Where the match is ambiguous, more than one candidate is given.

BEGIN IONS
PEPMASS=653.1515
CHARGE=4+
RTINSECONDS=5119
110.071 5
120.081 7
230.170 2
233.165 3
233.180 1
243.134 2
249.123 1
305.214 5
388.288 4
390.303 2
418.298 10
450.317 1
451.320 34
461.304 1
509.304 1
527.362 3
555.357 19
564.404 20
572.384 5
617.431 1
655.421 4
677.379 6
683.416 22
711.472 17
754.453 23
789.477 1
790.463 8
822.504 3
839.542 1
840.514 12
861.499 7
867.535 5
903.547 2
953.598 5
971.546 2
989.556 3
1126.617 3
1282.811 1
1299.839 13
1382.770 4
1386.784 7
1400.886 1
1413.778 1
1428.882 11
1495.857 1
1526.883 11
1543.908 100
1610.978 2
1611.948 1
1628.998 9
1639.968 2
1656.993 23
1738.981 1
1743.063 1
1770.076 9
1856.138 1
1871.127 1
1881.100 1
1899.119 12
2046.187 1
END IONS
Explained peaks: y1 at 451.320, y2 at 564.404, y3 at 711.472, y4 at 840.514, y5 at 953.598, y9 at 1743.063, y10 at 1856.138, b1 at 418.298, b2 at 555.357, b3 at 683.416, b4 at 754.453, b5 at 867.535, b6 at 1299.839, b7 at 1428.882, b8 at 1543.908, b9 at 1656.993, b10 at 1770.076, b11 at 1899.119, b12 at 2046.187, y4-18 at 822.504, b6-17 at 1282.811, b8-17 at 1526.883, b9-17 at 1639.968, b11-18 at 1881.100, a1 at 390.303, a2 at 527.362, a3 at 655.421, a5 at 839.542, a7 at 1400.886, a9 at 1628.998, a11 at 1871.127, LE internal at 243.134, ALK(+304.21) internal at 617.431, K(+304.21)ED internal at 677.379, LK(+304.21)ED internal at 790.463, Imm-H at 110.071, Imm-F at 120.081, tag ion at 305.214
Rank 1: (+304.21)-IHQALK(+304.21)EDILEFIK(+304.21)
Estimated probability: 0.99
Mods: a TMTpro tag on the N-terminus, a TMTpro tag on K6 and a TMTpro tag on K14
Monoisotopic mass: 2608.5774 Da
Mass error: -0.2 ppm
Intensity explained: 88%
Backbone bonds with an ion: 13 of 13
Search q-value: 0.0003
Protein: Cullin-5 (Cul5, Q9JJ31)

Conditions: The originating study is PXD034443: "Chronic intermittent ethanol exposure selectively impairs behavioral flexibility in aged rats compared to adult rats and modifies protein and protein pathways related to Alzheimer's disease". Material from Rattus norvegicus was analysed. Experimental condition: material: hippocampus; time: aged (70 weeks old at start); tmt mix: ethanol gavage and water gavage rats; fraction: 13. Cleaved with trypsin. The spectra were recorded on Q Exactive HF.